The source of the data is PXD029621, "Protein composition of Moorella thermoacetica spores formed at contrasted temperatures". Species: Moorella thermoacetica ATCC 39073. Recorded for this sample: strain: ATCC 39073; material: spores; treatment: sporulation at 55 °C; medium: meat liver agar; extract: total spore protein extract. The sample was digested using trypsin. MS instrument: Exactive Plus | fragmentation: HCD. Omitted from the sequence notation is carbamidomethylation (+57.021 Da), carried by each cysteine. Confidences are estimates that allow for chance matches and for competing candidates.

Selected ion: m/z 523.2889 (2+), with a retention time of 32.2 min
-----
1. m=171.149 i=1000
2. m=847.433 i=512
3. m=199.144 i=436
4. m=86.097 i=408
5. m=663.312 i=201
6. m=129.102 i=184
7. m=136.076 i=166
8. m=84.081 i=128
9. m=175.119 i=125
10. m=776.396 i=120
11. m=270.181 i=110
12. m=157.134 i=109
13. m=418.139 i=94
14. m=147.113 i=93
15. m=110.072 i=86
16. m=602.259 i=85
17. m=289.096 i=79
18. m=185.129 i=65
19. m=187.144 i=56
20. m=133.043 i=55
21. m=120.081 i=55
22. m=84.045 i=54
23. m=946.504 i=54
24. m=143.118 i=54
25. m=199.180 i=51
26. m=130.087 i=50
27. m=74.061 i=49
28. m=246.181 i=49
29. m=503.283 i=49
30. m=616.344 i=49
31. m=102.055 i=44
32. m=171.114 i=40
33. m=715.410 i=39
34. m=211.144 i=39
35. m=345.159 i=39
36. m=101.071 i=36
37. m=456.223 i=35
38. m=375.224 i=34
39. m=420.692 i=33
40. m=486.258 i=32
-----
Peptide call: VVALCQEVK (possible) / VVAICQEVK (possible)
I/L variants: identical fragment masses.
What each peak is under the best match: 84.045 = E-H2O immonium, 84.081 = K-NH3 immonium, 86.097 = L/I immonium, 101.071 = Q immonium, 102.055 = E immonium, 129.102 = y1-H2O, 130.087 = y1-NH3, 133.043 = C(cam) immonium, 143.118 = int(VA-CO), 147.113 = y1, 157.134 = int(AL-CO), 171.114 = int(VA), 171.149 = a2, 185.129 = int(AL), 199.144 = b2, 246.181 = y2, 270.181 = b3, 289.096 = int(CQ), 345.159 = int(ALC), 375.224 = y3, 418.139 = int(CQE), 486.258 = y4-NH3, 503.283 = y4, 663.312 = y5, 776.396 = y6, 847.433 = y7, 946.504 = y8